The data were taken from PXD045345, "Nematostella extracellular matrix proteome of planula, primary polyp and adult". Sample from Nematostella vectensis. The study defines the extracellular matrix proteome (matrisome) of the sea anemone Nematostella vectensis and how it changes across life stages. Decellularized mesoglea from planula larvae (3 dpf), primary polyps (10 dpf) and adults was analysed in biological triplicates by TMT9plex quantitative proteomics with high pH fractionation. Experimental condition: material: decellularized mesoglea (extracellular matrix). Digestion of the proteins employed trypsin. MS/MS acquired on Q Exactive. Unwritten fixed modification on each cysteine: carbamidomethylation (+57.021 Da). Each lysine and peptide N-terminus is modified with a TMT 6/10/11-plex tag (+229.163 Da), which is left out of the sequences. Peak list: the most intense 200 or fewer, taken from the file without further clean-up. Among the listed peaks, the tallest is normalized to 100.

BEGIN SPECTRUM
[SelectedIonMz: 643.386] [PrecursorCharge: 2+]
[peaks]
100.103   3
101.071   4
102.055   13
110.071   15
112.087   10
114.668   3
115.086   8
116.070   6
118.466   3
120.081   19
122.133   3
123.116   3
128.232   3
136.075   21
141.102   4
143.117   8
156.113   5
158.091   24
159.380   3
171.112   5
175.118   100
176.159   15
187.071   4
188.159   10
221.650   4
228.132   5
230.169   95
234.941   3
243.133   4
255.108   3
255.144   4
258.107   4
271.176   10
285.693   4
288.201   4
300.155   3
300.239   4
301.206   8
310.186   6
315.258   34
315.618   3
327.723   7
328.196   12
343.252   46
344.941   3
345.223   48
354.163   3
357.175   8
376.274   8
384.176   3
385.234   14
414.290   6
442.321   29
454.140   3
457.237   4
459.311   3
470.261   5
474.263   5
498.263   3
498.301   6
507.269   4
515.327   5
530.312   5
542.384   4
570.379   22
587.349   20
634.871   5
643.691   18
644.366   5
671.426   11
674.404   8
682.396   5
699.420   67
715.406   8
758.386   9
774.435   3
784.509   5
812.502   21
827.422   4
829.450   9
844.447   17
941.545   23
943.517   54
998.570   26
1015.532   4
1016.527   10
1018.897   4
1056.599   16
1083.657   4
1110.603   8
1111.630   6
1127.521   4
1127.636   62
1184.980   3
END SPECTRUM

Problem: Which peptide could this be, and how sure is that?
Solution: IVQEIEGLR [99%]

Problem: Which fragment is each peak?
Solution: y1+ (175.118); whole tag (230.169); b4+ (699.420); y8+ (943.517); y3+ (345.223); b1+ (343.252); a1+ (315.258); b2+ (442.321); b7+ (998.570); y1-NH3+ (158.091); b6+ (941.545); b3+ (570.379); b5+ (812.502); y5+ (587.349); y7+ (844.447); Imm-E (102.055); y3-NH3+ (328.196); a4+ (671.426); Imm-R-NH3 (112.087); y2-NH3+ (271.176); GL-CO internal (143.117); VQE internal (357.175); parent-NH3++ (634.871); y4+ (474.263); GL internal (171.112); a5+ (784.509); b4-NH3+ (682.396); VQEI internal (470.261); VQ internal (228.132); y4-NH3+ (457.237); y2+ (288.201); EI internal (243.133); EG internal (187.071); Imm-Q (101.071); QE internal (258.107); a3+ (542.384); y7-NH3+ (827.422); IEG internal (300.155)

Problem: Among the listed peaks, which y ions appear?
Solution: y1, y2, y3, y4, y5, y7 and y8.

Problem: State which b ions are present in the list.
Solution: b1, b2, b3, b4, b5, b6 and b7.